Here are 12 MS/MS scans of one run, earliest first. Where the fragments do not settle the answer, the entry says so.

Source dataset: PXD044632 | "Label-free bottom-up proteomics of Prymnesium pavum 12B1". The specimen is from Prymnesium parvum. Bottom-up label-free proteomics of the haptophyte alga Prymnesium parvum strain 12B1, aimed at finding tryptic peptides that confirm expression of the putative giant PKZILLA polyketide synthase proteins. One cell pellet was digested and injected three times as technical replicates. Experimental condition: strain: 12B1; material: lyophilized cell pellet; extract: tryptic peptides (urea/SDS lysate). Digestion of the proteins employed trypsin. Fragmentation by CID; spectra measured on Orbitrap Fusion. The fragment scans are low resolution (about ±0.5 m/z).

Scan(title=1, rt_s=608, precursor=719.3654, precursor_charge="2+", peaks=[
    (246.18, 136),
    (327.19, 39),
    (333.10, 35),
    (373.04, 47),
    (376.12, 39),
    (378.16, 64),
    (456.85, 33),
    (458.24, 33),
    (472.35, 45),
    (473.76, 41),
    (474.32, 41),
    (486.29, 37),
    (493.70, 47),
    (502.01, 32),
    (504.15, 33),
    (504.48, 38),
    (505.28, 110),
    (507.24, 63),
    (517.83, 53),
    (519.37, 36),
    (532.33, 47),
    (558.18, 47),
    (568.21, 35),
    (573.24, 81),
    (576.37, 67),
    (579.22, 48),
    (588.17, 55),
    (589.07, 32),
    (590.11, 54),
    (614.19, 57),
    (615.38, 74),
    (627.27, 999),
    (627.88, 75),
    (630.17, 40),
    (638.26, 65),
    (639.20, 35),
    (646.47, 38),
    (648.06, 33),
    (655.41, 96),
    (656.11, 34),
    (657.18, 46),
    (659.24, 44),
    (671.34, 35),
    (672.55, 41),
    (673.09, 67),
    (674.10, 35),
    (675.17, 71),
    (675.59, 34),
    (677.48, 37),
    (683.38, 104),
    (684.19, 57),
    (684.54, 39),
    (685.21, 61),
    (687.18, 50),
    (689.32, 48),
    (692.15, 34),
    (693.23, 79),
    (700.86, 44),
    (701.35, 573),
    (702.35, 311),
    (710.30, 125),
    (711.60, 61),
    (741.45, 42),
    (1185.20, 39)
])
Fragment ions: nothing assigned
Peptide matches: none found

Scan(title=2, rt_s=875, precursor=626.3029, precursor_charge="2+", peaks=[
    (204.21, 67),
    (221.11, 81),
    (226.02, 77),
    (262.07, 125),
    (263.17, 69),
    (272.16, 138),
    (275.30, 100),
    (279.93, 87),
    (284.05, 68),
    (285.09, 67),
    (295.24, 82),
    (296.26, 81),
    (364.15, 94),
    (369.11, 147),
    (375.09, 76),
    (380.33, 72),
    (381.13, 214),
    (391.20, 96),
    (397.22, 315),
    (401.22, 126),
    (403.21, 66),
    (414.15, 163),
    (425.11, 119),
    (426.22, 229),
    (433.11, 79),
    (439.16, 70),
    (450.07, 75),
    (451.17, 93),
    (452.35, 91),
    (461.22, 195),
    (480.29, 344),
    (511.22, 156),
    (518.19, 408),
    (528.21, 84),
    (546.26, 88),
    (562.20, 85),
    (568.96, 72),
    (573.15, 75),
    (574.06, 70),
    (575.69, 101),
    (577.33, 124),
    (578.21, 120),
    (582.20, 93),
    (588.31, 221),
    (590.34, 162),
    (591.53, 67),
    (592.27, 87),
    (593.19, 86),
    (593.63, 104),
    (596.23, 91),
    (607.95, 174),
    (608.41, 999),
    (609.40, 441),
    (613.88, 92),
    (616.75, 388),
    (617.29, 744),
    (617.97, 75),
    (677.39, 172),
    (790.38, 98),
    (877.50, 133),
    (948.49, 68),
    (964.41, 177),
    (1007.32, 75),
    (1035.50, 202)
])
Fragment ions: nothing assigned
Peptide matches: no confident match

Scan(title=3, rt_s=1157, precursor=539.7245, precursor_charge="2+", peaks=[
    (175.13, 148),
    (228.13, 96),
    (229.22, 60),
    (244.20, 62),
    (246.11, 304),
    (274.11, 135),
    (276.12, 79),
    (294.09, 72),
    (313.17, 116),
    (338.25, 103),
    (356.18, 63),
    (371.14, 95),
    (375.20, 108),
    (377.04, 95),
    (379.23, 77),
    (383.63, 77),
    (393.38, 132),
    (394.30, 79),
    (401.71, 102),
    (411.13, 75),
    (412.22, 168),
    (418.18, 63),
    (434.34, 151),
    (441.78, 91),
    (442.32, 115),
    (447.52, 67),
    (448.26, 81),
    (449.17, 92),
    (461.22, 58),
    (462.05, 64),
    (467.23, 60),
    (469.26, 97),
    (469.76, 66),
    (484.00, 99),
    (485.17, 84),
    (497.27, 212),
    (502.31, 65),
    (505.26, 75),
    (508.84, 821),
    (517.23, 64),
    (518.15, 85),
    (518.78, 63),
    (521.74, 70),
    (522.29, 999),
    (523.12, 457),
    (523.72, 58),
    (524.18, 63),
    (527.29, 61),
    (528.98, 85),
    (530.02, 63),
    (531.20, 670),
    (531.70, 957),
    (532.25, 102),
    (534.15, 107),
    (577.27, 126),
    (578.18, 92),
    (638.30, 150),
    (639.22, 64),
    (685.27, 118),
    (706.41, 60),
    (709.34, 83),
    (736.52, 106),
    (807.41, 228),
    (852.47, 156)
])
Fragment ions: nothing assigned
Peptide matches: unidentified

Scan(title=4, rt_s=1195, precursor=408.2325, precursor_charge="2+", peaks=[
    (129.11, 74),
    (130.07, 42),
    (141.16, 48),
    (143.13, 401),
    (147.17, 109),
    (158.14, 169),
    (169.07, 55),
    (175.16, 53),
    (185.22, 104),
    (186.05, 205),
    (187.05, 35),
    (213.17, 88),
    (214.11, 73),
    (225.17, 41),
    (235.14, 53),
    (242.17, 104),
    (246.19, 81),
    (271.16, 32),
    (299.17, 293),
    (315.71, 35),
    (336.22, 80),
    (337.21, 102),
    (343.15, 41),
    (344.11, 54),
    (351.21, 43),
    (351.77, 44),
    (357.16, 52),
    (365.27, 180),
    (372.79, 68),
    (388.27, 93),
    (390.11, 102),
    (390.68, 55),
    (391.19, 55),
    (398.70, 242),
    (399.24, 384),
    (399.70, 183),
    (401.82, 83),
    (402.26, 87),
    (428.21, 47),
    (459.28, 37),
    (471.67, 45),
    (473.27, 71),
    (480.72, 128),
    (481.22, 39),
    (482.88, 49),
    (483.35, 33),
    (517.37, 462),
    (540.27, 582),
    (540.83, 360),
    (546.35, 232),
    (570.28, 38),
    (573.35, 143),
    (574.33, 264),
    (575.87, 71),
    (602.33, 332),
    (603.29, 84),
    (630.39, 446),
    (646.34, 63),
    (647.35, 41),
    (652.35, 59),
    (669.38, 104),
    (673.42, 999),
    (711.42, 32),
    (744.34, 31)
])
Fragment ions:
147.17,y1 +K
246.19,y2 +V
473.27,y4 +NI
602.33,y5 +E
673.42,y6 +A
337.21,y6^2
372.79,y7^2 +A
143.13,b2 +AA
214.11,b3 +A
343.15,b4 +E
570.28,b6 +NI
669.38,b7 +V
129.11,y1-18
652.35,b7-17
186.05,a3
399.24,parent-18^2
603.29,y5 M+1
Peptide matches: {"AAAENIVK": 0.80}

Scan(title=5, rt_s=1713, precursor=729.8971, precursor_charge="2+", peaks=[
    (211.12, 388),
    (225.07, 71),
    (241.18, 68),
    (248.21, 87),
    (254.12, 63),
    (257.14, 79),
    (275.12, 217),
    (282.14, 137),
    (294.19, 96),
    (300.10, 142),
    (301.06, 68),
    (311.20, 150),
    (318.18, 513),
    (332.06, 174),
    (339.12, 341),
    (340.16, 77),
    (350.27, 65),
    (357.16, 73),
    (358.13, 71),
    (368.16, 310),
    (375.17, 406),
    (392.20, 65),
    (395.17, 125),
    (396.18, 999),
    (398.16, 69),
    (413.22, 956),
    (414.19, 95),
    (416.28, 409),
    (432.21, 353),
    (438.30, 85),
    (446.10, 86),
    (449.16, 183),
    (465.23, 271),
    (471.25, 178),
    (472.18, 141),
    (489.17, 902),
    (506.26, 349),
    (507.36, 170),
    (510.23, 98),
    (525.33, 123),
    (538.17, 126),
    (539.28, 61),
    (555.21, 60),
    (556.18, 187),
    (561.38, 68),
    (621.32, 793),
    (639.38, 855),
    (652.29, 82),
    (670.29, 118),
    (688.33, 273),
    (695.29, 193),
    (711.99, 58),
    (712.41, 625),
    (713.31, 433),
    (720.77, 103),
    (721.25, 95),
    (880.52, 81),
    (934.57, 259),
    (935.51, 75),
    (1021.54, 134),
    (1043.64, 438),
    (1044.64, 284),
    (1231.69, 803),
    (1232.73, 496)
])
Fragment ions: nothing assigned
Peptide matches: unassigned

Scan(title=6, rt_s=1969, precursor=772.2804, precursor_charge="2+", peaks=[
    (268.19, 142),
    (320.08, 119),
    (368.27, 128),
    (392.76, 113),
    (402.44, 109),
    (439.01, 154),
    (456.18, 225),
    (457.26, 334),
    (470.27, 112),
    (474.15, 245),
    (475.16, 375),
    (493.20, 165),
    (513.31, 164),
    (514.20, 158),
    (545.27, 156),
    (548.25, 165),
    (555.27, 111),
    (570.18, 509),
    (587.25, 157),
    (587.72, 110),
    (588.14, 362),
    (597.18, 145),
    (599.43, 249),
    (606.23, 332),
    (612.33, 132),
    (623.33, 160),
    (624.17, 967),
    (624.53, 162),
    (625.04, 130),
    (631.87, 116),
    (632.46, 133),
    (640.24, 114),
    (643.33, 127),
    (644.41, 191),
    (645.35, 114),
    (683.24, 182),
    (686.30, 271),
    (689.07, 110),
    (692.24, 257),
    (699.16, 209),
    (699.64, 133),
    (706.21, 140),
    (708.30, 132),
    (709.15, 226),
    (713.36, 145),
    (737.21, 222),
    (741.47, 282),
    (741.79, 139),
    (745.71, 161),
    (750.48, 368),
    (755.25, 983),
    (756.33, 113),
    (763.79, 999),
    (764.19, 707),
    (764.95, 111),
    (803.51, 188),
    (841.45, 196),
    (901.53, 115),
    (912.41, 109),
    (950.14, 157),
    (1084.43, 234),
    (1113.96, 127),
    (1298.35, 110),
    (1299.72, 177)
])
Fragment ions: nothing assigned
Peptide matches: unassigned

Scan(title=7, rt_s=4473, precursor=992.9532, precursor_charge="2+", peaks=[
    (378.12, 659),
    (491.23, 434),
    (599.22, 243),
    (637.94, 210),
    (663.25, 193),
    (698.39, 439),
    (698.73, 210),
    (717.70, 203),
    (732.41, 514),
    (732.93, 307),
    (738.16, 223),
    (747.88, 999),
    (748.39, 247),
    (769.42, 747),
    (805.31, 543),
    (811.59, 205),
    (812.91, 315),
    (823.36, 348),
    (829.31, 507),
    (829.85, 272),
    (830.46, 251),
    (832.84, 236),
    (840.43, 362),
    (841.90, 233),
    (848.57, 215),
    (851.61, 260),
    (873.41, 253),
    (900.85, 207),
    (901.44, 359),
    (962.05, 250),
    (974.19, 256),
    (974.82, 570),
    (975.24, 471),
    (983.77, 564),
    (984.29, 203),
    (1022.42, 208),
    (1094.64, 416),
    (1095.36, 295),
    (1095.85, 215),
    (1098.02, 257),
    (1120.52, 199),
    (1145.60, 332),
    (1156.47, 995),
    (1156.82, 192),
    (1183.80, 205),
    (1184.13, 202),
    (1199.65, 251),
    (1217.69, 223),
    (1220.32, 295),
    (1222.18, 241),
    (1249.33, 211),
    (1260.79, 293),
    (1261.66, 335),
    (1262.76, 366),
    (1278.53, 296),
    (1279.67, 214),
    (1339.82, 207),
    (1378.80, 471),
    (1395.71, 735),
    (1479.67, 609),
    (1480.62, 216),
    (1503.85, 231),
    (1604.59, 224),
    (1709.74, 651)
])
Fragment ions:
732.41,y6
829.31,y7 +P
1395.71,y12
698.39,y12^2
747.88,y13^2 +V
805.31,y14^2 +D
491.23,b4
1156.47,b10
1479.67,b13 +PPE
1709.74,b15 +TE
983.77,parent-18^2
1480.62,b13 M+1
Peptide matches: {"[Acetyl]-AFDDVPDRPTPPETEEK": 0.98}
PTMs: acetylation on the N-terminus
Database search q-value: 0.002
From protein: isoleucine--tRNA ligase (AB1Y20_019694, A0AB34JWM9)
Location: 2-18
Protein's organism: Prymnesium parvum
Order not shown by the fragments: A1-D3, P6-T10, P12-E13, T14-E15, E16-K17

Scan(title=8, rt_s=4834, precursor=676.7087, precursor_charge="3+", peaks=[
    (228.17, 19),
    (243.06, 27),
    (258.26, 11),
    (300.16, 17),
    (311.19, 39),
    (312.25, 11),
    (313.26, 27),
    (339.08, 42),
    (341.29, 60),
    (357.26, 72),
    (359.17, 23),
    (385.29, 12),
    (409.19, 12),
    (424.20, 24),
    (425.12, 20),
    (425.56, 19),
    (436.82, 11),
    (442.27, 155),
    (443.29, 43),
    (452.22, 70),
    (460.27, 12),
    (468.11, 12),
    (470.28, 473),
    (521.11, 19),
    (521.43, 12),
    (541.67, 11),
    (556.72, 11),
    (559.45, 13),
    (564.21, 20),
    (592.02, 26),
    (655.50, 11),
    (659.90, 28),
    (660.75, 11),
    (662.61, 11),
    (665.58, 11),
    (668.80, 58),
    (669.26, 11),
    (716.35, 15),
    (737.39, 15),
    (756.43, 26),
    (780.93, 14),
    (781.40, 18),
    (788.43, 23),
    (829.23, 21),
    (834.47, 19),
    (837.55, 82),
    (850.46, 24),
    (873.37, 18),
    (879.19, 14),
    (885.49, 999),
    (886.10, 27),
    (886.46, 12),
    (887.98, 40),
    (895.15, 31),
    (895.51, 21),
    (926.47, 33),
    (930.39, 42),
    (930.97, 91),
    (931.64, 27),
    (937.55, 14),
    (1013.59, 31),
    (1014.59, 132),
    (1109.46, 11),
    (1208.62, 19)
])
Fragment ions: nothing assigned
Peptide matches: no confident match

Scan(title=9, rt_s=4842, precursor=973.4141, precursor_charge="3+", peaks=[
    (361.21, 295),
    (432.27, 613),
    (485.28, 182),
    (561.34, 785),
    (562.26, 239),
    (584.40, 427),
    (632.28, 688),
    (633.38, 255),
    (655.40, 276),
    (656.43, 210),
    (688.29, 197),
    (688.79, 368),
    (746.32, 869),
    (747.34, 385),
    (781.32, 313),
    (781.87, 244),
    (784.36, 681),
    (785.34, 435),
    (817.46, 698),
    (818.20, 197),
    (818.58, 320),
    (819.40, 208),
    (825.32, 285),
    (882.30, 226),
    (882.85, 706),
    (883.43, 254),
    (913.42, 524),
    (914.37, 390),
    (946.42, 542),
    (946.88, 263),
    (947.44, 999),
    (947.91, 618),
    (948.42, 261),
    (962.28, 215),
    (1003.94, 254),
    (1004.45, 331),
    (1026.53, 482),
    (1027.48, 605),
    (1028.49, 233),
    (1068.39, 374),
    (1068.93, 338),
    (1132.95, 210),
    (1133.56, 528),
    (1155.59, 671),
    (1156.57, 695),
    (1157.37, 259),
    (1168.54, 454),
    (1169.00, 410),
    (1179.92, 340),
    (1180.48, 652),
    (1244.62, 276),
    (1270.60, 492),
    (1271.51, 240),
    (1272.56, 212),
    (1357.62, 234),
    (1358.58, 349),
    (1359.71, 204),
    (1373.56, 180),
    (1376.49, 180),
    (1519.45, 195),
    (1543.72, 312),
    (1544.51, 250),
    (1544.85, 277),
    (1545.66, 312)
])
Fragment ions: nothing assigned
Peptide matches: unidentified

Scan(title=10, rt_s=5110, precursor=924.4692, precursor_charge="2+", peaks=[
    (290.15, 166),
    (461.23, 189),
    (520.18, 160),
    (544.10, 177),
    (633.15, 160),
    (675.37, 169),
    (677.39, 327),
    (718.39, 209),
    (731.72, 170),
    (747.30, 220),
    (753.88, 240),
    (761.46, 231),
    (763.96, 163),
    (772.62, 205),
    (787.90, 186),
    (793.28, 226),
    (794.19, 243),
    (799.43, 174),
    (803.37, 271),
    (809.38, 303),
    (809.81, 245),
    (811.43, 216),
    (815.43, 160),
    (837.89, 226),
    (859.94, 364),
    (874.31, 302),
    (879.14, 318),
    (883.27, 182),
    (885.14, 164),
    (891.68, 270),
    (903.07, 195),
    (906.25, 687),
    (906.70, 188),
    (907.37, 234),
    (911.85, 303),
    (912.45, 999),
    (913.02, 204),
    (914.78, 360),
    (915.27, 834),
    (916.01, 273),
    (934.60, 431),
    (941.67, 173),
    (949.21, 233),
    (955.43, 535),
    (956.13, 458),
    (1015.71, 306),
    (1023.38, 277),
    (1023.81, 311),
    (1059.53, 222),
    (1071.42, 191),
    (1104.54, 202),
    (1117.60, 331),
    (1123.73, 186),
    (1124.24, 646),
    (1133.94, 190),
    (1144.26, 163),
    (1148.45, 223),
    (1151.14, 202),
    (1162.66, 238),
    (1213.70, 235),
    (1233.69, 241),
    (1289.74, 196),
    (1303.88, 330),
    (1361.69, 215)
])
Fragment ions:
677.39,y6
934.60,y8 +EQ
1162.66,y10 +DI
1233.69,y11 +A
1361.69,y12 +Q
915.27,parent-18^2
Peptide matches: {"IELMQADIEQNTTTLK": 0.75}

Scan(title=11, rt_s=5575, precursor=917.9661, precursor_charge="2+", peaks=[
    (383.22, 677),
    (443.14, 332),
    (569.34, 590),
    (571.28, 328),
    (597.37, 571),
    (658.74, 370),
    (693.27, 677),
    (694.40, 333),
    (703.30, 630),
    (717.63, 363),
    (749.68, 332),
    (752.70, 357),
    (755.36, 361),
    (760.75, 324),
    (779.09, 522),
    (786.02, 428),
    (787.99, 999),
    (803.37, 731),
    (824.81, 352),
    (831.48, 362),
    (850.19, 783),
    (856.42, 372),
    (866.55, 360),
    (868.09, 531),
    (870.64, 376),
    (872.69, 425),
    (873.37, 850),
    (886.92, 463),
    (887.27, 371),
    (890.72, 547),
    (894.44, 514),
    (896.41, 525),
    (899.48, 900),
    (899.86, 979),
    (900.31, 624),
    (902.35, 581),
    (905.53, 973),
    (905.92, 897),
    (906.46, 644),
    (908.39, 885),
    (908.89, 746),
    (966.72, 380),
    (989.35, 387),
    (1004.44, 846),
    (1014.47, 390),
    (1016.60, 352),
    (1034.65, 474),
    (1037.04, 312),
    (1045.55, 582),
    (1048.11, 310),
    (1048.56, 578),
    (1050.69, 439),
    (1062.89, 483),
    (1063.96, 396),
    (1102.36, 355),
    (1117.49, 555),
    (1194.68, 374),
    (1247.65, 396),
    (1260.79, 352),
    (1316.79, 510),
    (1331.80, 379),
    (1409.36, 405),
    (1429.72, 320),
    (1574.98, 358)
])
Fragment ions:
703.30,y6
905.53,y8 +AM
1004.44,y9 +V
1117.49,y10 +L
787.99,y15^2
831.48,b8
1247.65,b12
1574.98,y15 or b15
908.89,parent-18^2
Peptide matches: {"LFPTATSLVAMDQQANK": 0.80}

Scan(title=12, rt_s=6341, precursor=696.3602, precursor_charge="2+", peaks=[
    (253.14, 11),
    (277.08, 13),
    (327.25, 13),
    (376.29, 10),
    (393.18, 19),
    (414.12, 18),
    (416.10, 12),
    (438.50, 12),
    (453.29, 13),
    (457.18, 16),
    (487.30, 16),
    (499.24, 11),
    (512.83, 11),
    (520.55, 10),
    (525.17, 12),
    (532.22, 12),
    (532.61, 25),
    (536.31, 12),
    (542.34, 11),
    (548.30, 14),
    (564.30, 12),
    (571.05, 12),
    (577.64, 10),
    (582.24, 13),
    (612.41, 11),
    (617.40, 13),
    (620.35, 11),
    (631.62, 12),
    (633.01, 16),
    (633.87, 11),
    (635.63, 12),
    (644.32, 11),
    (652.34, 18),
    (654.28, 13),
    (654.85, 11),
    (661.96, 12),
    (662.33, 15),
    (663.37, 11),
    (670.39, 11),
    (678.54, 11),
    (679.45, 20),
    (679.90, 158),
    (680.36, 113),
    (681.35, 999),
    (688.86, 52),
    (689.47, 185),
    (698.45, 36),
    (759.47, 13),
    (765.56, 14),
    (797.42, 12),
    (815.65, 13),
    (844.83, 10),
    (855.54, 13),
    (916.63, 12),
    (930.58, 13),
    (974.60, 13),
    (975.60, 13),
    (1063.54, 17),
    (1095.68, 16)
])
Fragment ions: nothing assigned
Peptide matches: none found